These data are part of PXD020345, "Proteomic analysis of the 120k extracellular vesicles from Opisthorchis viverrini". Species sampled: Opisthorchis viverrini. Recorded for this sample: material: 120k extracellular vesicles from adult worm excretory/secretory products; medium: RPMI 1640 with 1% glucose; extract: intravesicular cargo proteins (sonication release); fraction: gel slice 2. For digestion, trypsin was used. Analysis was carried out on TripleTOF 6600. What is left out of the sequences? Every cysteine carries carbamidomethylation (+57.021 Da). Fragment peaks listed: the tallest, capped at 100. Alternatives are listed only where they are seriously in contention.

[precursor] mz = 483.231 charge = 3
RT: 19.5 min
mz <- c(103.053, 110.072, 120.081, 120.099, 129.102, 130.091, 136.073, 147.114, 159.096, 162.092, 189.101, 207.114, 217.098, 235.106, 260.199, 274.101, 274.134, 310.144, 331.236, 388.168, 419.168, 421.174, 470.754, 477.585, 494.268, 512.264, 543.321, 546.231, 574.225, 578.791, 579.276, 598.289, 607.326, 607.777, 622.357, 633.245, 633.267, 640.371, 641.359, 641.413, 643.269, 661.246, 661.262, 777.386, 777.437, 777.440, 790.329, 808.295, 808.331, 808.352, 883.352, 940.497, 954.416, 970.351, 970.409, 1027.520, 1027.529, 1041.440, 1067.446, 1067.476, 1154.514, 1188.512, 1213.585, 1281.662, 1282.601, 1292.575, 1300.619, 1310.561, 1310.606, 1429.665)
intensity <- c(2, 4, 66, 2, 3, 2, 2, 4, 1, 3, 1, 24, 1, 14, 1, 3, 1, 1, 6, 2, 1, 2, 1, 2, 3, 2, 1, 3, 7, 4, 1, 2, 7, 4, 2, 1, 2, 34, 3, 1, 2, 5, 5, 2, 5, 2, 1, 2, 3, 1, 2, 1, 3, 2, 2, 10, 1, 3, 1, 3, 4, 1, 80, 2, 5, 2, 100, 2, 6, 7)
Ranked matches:
#1 FSGESYHPPDALK (confidence 99%)
Formula: C66H94N16O21 | Calculated monoisotopic mass: 1446.6779 Da | Matched intensity: 79% | Cleavages seen: 11 of 12 | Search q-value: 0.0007 | Observed mass: 1446.671 Da
Ions assigned:
  1300.62 y12
  1213.59 y11
  120.08 Imm-F
  640.37 y6
  207.11 a2
  235.11 b2
  1027.52 y9
  331.24 y3
  777.44 y7
  1282.60 y12-H2O
  147.11 y1
  110.07 Imm-H
  578.79 y10++
  808.33 b7
  129.10 y1-H2O
  274.10 internal-SGE
  494.27 internal-PPDAL
  130.09 y1-NH3
  622.36 y6-H2O
  421.17 b4
  598.29 y11-H2O++
  136.07 Imm-Y
  388.17 internal-SYH
  543.32 y5
  217.10 b2-H2O
  940.50 y8
  1188.51 b11
  260.20 y2
  470.75 y8++
  310.14 internal-PPD
  790.33 b7-H2O